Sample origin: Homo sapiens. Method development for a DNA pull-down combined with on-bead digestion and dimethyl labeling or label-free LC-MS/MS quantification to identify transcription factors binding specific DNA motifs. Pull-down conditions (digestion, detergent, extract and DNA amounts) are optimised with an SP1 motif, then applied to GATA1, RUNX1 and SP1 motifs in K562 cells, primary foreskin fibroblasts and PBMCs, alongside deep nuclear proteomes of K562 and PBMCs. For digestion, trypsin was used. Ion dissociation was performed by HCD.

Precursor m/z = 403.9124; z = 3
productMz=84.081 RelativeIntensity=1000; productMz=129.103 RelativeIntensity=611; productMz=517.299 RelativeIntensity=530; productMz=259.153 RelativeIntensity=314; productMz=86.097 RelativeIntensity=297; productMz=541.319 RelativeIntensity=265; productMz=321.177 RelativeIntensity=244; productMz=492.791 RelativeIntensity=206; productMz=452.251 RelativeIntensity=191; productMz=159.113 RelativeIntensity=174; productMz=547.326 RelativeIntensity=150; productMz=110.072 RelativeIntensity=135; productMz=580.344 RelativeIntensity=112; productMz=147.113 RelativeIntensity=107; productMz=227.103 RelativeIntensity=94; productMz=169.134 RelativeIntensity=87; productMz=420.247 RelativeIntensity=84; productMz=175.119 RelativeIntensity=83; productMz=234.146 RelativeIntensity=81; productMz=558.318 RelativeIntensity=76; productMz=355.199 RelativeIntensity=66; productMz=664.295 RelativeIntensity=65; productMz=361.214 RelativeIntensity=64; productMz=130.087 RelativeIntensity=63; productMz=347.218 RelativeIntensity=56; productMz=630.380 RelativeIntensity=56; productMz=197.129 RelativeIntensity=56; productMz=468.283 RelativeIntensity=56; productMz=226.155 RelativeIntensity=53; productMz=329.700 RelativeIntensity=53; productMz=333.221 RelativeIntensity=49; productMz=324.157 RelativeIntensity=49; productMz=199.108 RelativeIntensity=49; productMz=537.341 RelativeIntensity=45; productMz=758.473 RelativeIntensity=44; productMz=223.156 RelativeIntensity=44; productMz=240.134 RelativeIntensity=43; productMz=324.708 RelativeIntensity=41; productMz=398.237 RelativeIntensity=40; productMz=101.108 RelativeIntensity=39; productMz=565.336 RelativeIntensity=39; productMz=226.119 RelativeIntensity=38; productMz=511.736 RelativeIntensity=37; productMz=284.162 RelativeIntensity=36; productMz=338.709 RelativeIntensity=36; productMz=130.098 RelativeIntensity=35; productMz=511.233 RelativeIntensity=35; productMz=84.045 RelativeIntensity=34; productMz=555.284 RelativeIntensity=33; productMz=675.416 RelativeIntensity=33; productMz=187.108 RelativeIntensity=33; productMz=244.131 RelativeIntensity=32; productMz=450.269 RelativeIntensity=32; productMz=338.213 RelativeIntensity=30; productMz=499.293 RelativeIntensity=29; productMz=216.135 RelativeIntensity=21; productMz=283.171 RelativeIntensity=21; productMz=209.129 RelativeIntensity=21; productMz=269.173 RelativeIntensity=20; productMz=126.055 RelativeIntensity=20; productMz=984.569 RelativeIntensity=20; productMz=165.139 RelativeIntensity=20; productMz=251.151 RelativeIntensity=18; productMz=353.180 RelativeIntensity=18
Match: KPPEKLPVSSK
Posterior probability: 0.99
Lower-ranked matches: none
Modifications: none
Elemental formula: C55H96N14O16
Mass error: +2.1 ppm
Intensity explained: 83%
Source protein: Replication factor C subunit 1 (RFC1, P35251)
Organism: Homo sapiens
Order not shown by the fragments: P3-E4
Marked peaks: y(1) +K (147.113), y(2) +S (234.146), y(3) +S (321.177), y(4) +V (420.247), y(5) +P (517.299), y(5) 2+ (259.153), y(6) +L (630.380), y(7) +K (758.473), y(9) +PE (984.569), y(9) 2+ (492.791), y(10) 2+ +P (541.319), y(10) 3+ (361.214), b(2) +KP (226.155), b(4) +PE (452.251), b(5) +K (580.344), b(6) 2+ +L (347.218), y(1)-H2O (129.103), y(1)-NH3 (130.087), y(2)-H2O (216.135), y(5)-H2O (499.293), b(2)-NH3 (209.129), b(6)-H2O (675.416), b(6)-H2O 2+ (338.213), b(6)-NH3 2+ (338.709), a(1) (101.108), parent-NH3 3+ (398.237), int VS-CO (159.113), int PV-CO (169.134), int VS (187.108), int PV (197.129), int PE-CO (199.108), int PE (227.103), int PVS (284.162), int PPE (324.157), int PEK (355.199), int PEKL (468.283), int PPEKL (565.336), Imm-E-H2O (84.045), Imm-K-NH3 (84.081), Imm-L/I (86.097)